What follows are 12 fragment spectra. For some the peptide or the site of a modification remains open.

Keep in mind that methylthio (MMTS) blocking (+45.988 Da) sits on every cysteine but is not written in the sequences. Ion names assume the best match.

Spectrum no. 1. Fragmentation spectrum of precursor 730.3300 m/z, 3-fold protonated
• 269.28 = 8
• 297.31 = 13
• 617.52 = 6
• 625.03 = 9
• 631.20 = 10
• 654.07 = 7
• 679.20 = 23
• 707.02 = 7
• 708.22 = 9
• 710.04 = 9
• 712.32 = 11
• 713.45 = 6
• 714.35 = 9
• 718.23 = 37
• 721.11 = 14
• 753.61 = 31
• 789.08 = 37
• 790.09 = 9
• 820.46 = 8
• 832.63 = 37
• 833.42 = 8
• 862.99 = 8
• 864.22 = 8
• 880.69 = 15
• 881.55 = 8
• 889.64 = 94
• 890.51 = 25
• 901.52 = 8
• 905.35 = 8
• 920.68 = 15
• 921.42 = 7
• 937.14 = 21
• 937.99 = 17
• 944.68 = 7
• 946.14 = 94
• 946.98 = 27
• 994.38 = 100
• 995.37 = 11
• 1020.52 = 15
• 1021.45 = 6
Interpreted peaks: y17²⁺ (946.14), y16²⁺ (889.64), y15²⁺ (832.63), y14²⁺ (789.08), y13²⁺ (753.61), y12²⁺ (710.04)
Suggested sequence: FCIN[Deamidated]SASLAFHPFEEETAK as its M+1 isotope
Estimated probability: 60%
Lower-ranked matches: FCINSASLAFHPFEEETAK as its M+2 isotope [30%]
Either deamidation, or the instrument picked a heavier isotope.

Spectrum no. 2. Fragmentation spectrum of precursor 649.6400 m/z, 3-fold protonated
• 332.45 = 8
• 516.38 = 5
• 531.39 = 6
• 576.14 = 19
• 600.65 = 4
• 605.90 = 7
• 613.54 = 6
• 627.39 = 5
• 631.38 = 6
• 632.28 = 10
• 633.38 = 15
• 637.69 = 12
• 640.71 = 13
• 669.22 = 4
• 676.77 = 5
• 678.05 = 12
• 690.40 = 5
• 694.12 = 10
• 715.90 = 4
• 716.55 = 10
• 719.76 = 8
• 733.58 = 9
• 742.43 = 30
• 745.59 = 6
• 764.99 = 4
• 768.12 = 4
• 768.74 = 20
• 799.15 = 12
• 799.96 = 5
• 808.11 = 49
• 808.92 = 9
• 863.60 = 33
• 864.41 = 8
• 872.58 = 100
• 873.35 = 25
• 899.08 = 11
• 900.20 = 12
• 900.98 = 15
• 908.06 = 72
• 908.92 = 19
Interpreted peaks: y14²⁺ (872.58), y15²⁺ (908.06), y13²⁺ (808.11), y14-H2O²⁺ (863.60), y12²⁺ (742.43), y11²⁺ (678.05), y15-H2O²⁺ (899.08), y12-H2O²⁺ (733.58), y15³⁺ (605.90), y5 (631.38), y4 (516.38), b12²⁺ (715.90)
Suggested sequence: MAEMEEEQHEADKLKK as its M+1 isotope
Estimated probability: 99%
Bonds covered: 7 of 15

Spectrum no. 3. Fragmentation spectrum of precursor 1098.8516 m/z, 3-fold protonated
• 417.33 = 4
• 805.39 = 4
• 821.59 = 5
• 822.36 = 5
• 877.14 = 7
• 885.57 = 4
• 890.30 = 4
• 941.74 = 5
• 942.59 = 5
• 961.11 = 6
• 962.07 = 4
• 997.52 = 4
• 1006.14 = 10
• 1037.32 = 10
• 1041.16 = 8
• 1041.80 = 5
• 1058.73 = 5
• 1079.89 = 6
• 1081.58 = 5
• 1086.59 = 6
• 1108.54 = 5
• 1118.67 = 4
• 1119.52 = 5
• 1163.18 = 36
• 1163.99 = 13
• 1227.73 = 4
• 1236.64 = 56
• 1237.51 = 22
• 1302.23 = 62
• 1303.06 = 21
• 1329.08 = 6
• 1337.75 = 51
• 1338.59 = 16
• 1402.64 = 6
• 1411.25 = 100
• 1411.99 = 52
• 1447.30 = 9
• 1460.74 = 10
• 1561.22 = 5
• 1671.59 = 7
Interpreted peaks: y23²⁺ (1411.25), y21²⁺ (1302.23), y20²⁺ (1236.64), y22²⁺ (1337.75), y19²⁺ (1163.18), y16²⁺ (1006.14), y24²⁺ (1460.74), y8 (1037.32), y9 (1108.54), y26²⁺ (1561.22), y17²⁺ (1041.80), b8 (822.36), y13²⁺ (821.59), y3 (417.33), y7 (890.30), y20-H2O²⁺ (1227.73), y14²⁺ (885.57), b8-NH3 (805.39)
Suggested sequence: ATSNVFAMFDQAQIQEFKEAFNMIDQNR as its M+1 isotope
Estimated probability: 98%
Bonds covered: 15 of 27

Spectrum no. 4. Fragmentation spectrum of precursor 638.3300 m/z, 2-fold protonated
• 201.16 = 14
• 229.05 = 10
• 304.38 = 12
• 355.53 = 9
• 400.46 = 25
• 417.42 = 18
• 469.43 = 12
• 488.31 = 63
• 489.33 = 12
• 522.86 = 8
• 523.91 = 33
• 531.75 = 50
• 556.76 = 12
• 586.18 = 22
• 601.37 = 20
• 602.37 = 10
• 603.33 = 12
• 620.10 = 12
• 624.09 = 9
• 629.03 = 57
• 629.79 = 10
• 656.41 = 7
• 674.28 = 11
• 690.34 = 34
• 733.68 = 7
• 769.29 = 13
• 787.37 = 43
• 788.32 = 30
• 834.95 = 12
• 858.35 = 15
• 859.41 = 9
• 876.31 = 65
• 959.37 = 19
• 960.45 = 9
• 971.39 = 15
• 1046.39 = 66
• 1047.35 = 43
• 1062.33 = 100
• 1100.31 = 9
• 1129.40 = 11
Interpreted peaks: y9 (1046.39), y4 (488.31), p-H2O²⁺ (629.03), y6 or b7 (787.37), y9 13C (1047.35), y9²⁺ (523.91), y5 (601.37), y8 (959.37), y3 (417.42), b9 (971.39), b8 (858.35), a2 (201.16), b7-H2O (769.29), y4 13C (489.33), y2 (304.38), b6 (674.28), y5 13C (602.37), b2 (229.05), y8 13C (960.45), b8 13C (859.41), b10 (1100.31), b6-H2O (656.41)
Suggested sequence: DISGDWLALER as its M+1 isotope
Estimated probability: 99%
Bonds covered: 7 of 10

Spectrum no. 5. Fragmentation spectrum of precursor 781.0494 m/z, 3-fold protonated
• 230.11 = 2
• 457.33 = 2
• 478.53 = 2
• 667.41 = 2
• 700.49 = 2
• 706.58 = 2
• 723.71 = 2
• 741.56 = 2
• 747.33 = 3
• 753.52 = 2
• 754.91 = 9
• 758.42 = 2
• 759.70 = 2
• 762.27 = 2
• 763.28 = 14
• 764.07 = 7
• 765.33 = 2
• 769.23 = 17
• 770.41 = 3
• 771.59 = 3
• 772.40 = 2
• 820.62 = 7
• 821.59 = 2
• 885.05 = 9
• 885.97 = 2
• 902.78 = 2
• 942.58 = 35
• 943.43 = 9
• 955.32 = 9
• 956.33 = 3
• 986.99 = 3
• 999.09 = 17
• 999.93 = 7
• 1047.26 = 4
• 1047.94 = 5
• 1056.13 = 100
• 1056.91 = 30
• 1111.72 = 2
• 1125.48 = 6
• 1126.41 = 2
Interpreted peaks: y17²⁺ (1056.13), y15²⁺ (942.58), y6 (769.23), y16²⁺ (999.09), y14²⁺ (885.05), y12-H2O²⁺ (754.91), y7 (955.32), y13²⁺ (820.62), y7 13C (956.33), y18³⁺ (747.33), y6 13C (770.41), y11²⁺ (706.58), b4 (457.33), b2 (230.11)
Suggested sequence: TQNLDELDLETIWDEQHLK as its M+1 isotope
Estimated probability: 98%
Bonds covered: 9 of 18

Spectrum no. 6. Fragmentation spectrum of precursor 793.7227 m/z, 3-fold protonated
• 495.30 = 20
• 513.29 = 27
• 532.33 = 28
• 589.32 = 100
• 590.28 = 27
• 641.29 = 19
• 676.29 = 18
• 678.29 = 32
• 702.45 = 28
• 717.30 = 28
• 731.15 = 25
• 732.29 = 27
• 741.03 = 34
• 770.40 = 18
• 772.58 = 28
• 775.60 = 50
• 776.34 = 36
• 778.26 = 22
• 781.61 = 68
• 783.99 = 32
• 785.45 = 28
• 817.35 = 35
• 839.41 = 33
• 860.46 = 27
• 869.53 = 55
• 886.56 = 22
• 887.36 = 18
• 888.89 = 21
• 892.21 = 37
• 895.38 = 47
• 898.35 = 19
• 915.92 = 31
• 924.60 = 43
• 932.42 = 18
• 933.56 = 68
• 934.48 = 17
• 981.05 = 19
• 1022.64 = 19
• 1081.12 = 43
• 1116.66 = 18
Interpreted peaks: y7 (589.32), b14²⁺ (781.61), y18²⁺ (933.56), y17²⁺ (869.53), b16²⁺ (895.38), b21²⁺ (1081.12), y9 (817.35), y15²⁺ (741.03), y8 (702.45), b14-H2O²⁺ (772.58), y6 (532.33), y17-H2O²⁺ (860.46), b5 (513.29), y7 13C (590.28), b16-H2O²⁺ (886.56), b5-H2O (495.30), b8 (898.35), y19-H2O²⁺ (981.05), b20-H2O²⁺ (1022.64), b6 (641.29), b22²⁺ (1116.66), b7 (770.40)
Suggested sequence: GLQTLQEQGFEESNDIGGTGVAK as its M+1 isotope
Estimated probability: 90%
Bonds covered: 10 of 22

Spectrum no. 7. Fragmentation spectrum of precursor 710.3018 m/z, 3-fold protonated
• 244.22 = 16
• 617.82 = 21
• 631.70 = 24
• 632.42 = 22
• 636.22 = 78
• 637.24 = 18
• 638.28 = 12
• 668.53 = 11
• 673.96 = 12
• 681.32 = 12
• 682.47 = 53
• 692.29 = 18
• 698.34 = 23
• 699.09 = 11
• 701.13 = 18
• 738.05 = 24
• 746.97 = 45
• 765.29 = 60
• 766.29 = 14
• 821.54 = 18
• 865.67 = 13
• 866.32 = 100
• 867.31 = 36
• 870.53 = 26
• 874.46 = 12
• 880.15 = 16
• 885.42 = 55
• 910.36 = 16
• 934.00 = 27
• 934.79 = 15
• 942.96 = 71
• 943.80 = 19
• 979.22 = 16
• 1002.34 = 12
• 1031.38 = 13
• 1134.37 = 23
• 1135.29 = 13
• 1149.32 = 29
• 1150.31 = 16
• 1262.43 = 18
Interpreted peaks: y7 (866.32), y5 (636.22), b15²⁺ (942.96), y6 (765.29), b14²⁺ (885.42), b11²⁺ (682.47), b12²⁺ (746.97), y7 13C (867.31), b9 (1149.32), b15-H2O²⁺ (934.00), b12-H2O²⁺ (738.05), b10²⁺ (631.70), b10 (1262.43), b13²⁺ (821.54), y5 13C (637.24), y2 or y4²⁺ (244.22), b9 13C (1150.31), y6 13C (766.29), b8 (1002.34)
Suggested sequence: KLGDEYFCFITECQDPK as its M+1 isotope
Estimated probability: 99%
Bonds covered: 8 of 16

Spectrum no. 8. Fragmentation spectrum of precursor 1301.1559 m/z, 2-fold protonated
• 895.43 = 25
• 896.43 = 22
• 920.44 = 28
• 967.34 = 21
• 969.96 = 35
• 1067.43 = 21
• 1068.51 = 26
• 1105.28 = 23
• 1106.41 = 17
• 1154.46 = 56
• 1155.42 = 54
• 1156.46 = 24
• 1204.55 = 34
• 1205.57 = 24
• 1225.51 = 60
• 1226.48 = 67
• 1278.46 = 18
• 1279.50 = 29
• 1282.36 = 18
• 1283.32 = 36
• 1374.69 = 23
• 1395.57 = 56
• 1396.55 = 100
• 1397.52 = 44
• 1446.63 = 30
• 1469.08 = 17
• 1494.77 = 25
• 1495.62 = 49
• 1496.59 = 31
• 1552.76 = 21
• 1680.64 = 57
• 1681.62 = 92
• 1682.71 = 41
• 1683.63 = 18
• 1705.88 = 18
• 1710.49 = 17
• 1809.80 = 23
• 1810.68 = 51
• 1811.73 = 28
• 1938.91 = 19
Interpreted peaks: y12 (1225.51), y16 (1680.64), y11 (1154.46), y14 (1395.57), y18²⁺ (969.96), b13 (1446.63), y13-NH3 (1279.50), b8 (920.44), y8 (895.43), y15 (1494.77), y17 (1809.80), y10 (1067.43), y13-H2O (1278.46), b16 (1705.88)
Suggested sequence: GN[Deamidated]YLVDKEWVVAASTASGSVFGWR as its M+1 isotope
Estimated probability: 70%
Lower-ranked matches: GNYLVDKEWVVAASTASGSVFGWR as its M+2 isotope [20%]
Either deamidation, or the instrument picked a heavier isotope.

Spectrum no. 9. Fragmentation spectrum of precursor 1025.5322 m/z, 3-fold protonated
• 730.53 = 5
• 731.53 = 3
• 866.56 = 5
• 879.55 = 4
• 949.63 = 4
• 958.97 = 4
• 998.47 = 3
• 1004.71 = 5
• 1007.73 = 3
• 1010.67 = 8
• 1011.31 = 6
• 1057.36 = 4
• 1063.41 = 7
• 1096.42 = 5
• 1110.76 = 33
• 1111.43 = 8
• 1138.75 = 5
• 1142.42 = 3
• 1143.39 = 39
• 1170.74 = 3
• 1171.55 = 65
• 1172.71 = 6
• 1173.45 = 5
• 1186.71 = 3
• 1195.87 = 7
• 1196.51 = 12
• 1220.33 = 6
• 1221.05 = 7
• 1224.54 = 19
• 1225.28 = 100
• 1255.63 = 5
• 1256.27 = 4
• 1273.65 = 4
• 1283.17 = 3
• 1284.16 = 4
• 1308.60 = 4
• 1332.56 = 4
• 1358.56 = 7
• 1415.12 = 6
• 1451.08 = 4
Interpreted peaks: y11-NH3 (1111.43), y7 (730.53), b15²⁺ (866.56), b8 (949.63), y24²⁺ (1308.60), b11 (1332.56), b23²⁺ (1273.65), y22²⁺ (1186.71)
Suggested sequence: TPFLPFFVGYYGN[Deamidated]NIQSANNVNSVALAR
Estimated probability: 15%
Lower-ranked matches: TPFLPFFVGYYGNN[Deamidated]IQSANNVNSVALAR [15%]

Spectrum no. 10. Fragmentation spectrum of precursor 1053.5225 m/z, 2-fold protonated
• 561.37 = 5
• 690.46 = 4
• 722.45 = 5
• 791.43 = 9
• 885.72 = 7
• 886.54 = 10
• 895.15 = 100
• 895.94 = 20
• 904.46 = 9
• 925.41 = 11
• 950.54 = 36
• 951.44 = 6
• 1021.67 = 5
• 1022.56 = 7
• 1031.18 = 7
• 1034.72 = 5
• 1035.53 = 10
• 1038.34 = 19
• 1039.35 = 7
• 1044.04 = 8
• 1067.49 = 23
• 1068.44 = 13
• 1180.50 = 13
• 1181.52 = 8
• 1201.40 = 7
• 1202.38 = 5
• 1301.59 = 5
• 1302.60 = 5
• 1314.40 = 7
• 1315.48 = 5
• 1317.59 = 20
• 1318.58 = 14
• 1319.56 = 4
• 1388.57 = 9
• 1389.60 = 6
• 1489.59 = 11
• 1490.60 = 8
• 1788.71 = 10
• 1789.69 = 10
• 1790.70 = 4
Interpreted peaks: y16²⁺ (895.15), y9 (1067.49), y11 (1317.59), b10 (1038.34), y11 13C (1318.58), y9 13C (1068.44), y10 (1180.50), y13 (1489.59), b9 (925.41), y16 (1788.71), y16 13C (1789.69), y8 (904.46), y7 (791.43), y12 (1388.57), y13 13C (1490.60), y10 13C (1181.52), p-H2O²⁺ (1044.04), b10 13C (1039.35), b12 (1314.40), b11 (1201.40), y12 13C (1389.60), y5 (561.37), b12 13C (1315.48), b11 13C (1202.38), y6 (690.46)
Suggested sequence: TSQPSDTAHIYLTEVESVK as its M+1 isotope
Estimated probability: 98%
Bonds covered: 10 of 18

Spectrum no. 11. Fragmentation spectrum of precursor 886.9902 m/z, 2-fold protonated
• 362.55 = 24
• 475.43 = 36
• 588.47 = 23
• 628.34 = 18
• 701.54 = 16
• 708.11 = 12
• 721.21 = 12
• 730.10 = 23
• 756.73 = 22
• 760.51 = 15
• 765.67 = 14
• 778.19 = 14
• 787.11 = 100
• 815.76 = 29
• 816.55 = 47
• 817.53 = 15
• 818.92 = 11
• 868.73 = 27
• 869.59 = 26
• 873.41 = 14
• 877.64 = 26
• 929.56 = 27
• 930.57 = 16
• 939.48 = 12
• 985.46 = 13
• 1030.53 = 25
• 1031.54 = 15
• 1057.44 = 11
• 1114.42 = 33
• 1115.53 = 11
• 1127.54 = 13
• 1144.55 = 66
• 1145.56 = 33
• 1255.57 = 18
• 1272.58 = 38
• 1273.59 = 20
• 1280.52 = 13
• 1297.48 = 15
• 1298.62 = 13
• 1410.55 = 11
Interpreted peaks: y10 (1144.55), y7 (816.55), y11 (1272.58), y4 (475.43), y10 13C (1145.56), y8 (929.56), p-H2O²⁺ (877.64), y9 (1030.53), y5 (588.47), y12²⁺ (730.10), y11 13C (1273.59), b5 (628.34), y8 13C (930.57), y6 (701.54), b11 (1297.48), y9 13C (1031.54), y7 13C (817.53), y13²⁺ (765.67), b11 13C (1298.62), b8-NH3 (939.48), b12 (1410.55)
Suggested sequence: IEAWQNTIDLILSQK as its M+1 isotope
Estimated probability: 99%
Bonds covered: 11 of 14

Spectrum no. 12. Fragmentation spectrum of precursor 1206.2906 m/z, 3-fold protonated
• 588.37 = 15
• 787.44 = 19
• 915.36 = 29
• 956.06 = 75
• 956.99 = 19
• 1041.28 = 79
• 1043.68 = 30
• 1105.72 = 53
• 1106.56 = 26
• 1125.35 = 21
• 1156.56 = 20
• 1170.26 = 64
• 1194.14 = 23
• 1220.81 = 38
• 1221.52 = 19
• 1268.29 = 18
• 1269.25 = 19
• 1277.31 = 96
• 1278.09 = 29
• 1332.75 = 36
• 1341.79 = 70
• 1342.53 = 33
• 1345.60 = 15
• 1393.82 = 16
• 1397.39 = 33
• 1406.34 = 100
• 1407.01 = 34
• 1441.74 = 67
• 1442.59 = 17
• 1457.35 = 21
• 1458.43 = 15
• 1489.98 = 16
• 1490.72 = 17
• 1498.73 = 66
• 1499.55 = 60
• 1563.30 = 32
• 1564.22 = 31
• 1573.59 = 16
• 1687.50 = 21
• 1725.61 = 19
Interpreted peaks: y24²⁺ (1406.34), y22²⁺ (1277.31), y18²⁺ (1041.28), y16²⁺ (956.06), y23²⁺ (1341.79), y25²⁺ (1441.74), y26²⁺ (1498.73), y20²⁺ (1170.26), y19²⁺ (1105.72), y21²⁺ (1220.81), y27²⁺ (1563.30), y9 (1043.68), y8 (915.36), y29²⁺ (1687.50), y29³⁺ (1125.35), b25²⁺ (1457.35), b7-H2O (787.44), y22-H2O²⁺ (1268.29), y26-H2O²⁺ (1489.98), y5 (588.37)
Suggested sequence: EITFENAEELTEEGLPFLILFHKPDDLQTVK as its M+1 isotope
Estimated probability: 80%
Lower-ranked matches: EITFEN[Deamidated]AEELTEEGLPFLILFHKPDDLQTVK [10%]
Either deamidation, or the instrument picked a heavier isotope.

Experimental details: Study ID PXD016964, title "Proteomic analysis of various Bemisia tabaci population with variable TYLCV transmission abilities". The biological material was derived from Bemisia tabaci. Whole-body proteomes of nine laboratory-reared whitefly populations from two cryptic species (MEAM1 and MED) differing in their ability to transmit Tomato yellow leaf curl virus were compared. The aim was to find insect and bacterial symbiont proteins associated with efficient virus transmission, with three biological and three technical replicates per population. Protein digestion was performed with trypsin. Instrument | LTQ Orbitrap Velos. Fragment tolerance: 0.5 m/z.